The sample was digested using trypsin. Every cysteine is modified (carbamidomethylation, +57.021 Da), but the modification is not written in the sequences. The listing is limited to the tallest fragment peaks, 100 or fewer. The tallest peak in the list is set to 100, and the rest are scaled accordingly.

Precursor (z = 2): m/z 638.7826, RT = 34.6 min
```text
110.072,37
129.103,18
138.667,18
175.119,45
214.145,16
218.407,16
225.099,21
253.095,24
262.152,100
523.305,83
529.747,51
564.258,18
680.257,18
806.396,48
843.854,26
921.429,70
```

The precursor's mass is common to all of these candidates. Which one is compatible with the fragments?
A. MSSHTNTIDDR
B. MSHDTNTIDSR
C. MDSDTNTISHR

MSHDTNTIDSR, candidate B.

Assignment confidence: 0.99
Marked peaks: 175.119 y1; 262.152 y2; 806.396 y7; 921.429 y8; 529.747 y9^2; 564.258 y10-H2O^2; 225.099 int(SH); 253.095 int(HD); 110.072 Imm-H